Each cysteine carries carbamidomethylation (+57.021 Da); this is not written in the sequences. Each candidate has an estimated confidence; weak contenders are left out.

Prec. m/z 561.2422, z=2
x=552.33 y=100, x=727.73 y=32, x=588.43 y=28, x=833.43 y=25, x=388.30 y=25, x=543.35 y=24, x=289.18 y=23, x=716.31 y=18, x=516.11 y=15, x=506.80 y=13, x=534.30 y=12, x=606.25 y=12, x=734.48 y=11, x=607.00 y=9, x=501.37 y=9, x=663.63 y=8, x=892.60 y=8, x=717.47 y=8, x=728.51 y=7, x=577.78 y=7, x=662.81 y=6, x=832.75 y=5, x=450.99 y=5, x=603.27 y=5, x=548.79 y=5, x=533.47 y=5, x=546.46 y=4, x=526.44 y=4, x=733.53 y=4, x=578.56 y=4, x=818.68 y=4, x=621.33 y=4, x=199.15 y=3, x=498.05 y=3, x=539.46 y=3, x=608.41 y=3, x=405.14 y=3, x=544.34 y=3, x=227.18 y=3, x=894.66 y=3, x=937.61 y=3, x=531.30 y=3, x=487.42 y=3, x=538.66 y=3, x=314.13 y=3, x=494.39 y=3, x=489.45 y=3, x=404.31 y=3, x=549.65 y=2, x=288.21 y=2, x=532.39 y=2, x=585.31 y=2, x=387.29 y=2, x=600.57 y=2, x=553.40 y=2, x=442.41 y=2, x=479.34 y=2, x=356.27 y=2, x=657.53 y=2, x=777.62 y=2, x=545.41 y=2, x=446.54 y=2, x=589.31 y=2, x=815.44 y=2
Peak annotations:
552.33  precursor-H2O^2
588.43  y5
833.43  b7
388.30  y3
289.18  y2
716.31  b6-H2O
516.11  b4-H2O
534.30  b4
501.37  y4
603.27  b5-H2O
621.33  b5
405.14  b3
589.31  y5 13C
815.44  b7-H2O
Possible identities:
1. (-17.03)-CCTESLVNR (confidence 99%)
Modifications: ammonia loss on the N-terminus
Molecular formula: C43H72N14O17S2
Theoretical neutral mass: 1120.4641 Da
Mass error: +5.1 ppm
Share of listed intensity explained: 51%
Backbone bonds with an ion: 5 of 8
From protein: Albumin (ALB, P02768)
Protein positions: 500-508
Measured neutral mass: 1120.470 Da
Residues whose order the peaks leave open: C1-T3, N8-R9

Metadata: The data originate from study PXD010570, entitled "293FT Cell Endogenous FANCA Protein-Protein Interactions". Sample from Homo sapiens. Anti-FANCA or IgG antibody-coupled magnetic bead co-IP from cell lysate, alkaline elution, SDS-PAGE, Coomassie, in-gel reduction/alkylation and trypsin digestion; nanoLC-MS/MS on Orbitrap Velos or Q Exactive, data-dependent acquisition. Fragment masses are of low resolution, good to about 0.5 m/z.